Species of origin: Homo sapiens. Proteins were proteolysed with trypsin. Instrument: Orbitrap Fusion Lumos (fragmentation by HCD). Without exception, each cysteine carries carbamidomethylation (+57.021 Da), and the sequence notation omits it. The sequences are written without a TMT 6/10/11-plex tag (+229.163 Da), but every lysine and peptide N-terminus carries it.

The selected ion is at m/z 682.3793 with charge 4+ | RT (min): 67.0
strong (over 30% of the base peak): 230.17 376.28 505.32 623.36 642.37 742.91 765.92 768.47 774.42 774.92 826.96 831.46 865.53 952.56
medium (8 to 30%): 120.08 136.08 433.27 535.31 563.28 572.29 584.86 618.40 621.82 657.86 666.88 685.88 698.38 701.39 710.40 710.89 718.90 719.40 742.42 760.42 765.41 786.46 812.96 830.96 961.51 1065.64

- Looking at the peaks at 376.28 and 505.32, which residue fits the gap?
  Subtraction gives 129.04, which matches the residue mass of glutamate (E) (129.04).

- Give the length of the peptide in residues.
  Length: 18 residues.

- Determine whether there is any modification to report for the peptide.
  Yes. To report: deamidation on N7.

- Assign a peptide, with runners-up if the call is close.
  FSAYIKN[Deamidated]SNPALNDNLEK
Match confidence: very likely

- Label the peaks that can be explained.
  y1 376.28
y2 505.32
y3 618.40
y6 961.51
b3 535.31
b4 698.38
b6 2+ 584.86
b7 2+ 642.37
b9 2+ 742.91
b11 2+ 826.96
imm(F) 120.08
imm(Y) 136.08
intact tag 230.17